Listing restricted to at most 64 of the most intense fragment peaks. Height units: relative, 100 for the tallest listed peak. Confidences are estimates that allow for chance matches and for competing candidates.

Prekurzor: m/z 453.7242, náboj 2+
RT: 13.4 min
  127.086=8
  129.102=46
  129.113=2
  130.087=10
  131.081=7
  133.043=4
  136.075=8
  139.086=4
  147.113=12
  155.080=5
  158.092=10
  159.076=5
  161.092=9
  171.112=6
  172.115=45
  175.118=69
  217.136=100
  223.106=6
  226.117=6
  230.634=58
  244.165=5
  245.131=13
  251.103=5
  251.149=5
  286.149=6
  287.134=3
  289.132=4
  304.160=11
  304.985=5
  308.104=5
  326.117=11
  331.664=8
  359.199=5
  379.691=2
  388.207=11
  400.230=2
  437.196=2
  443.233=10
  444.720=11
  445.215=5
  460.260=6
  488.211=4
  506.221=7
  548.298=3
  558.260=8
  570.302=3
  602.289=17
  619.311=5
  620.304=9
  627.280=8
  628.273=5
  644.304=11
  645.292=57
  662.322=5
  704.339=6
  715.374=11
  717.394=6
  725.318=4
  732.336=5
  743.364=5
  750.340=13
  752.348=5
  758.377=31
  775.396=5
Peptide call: MLSDRER - fairly high
Error: -5.6 ppm | Share of listed intensity explained: 51% | Bonds covered: 5 of 6 | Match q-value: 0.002 | Protein match: Lamin-B1 (Lmnb1, P14733) | Location: 339-345 | Species: Mus musculus | Measured neutral mass: 905.434 Da
Labelled peaks:
  175.118 y1 +R
  304.160 y2 +E
  460.260 y3 +R
  662.322 y5 +SD
  331.664 y5++
  775.396 y6 +L
  388.207 y6++
  245.131 b2 +ML
  732.336 b6
  158.092 y1-NH3
  286.149 y2-H2O
  287.134 y2-NH3
  443.233 y3-NH3
  558.260 y4-NH3
  644.304 y5-H2O
  645.292 y5-NH3
  758.377 y6-NH3
  379.691 y6-NH3++
  217.136 a2
  704.339 a6
  444.720 parent-H2O++
  445.215 parent-NH3++
  488.211 int. SDRE
  129.113 imm R

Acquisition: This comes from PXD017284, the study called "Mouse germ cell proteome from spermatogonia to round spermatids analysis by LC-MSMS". Taxonomy: Mus musculus. Experimental condition: material: male germ cells; fraction: fraction 1. Proteolysis: trypsin. The instrument in this experiment was Q Exactive HF; ions were fragmented by HCD.